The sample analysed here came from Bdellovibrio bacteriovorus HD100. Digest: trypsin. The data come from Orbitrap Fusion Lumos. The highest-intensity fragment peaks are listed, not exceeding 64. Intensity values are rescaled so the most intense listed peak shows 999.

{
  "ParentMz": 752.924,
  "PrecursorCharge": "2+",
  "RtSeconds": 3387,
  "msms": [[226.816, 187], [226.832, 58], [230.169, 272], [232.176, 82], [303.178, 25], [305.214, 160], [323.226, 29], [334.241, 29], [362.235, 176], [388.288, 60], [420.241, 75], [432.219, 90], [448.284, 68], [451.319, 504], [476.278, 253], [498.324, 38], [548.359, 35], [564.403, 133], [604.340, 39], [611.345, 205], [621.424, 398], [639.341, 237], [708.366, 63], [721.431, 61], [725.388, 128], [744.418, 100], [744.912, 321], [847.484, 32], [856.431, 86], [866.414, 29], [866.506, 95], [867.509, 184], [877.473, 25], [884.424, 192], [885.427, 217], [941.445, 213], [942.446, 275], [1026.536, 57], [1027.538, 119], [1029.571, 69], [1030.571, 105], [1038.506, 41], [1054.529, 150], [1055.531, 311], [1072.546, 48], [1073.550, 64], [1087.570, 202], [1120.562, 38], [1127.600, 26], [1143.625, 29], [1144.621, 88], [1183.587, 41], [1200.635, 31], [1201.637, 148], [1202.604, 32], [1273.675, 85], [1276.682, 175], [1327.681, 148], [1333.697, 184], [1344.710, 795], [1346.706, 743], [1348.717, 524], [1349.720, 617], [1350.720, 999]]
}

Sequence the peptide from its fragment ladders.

Neutral mass 1503.833 Da (precursor m/z 752.924, 2+).

Starting from water plus a proton (19.018), the y series reads from the C-terminus:
y1 451.319: +432.301 = K(+304.21)
y2 564.403: +113.084 = L/I
y3 621.424: +57.021 = G
y5 866.506: +245.082 = perhaps M + N (order unknown)
y6 1029.571: +163.065 = Y
From the last y ion up to MH+: 475.27 = perhaps G + N, after taking off the terminal +304.21 (order unknown)

b series, reading in from the N-terminus, initial value a proton (1.007):
b1 362.235: +361.228 = G with the terminal +304.21
b2 476.278: +114.043 = N
b3 639.341: +163.063 = Y
b5 884.424: +245.083 = perhaps M + N (order unknown)
b6 941.445: +57.021 = G
b7 1054.529: +113.084 = L/I
Whole peptide (MH+, less water) minus the last b ion: 432.30 = K(+304.21)

Sequence with mass gaps: [TMTpro]-GNY<245.083>GLK[TMTpro]. Read L as L or I.

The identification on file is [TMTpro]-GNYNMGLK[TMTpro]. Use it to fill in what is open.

245.083 Da is NM, whose residues add up to 245.083.
The peptide's calculated mass is 1503.836 Da.

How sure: 0.99
Peak labels: whole tag (305.214) | a1 (334.241) | b1 (362.235) | a2 (448.284) | y1 (451.319) | b2 (476.278) | y2 (564.403) | a3 (611.345) | y3 (621.424) | b3 (639.341) | parent-17^2 (744.418) | a5 (856.431) | b5-18 (866.414) | y5 (866.506) | b5 (884.424) | b5 13C (885.427) | b6 (941.445) | a7 (1026.536) | y6 (1029.571) | b7 (1054.529)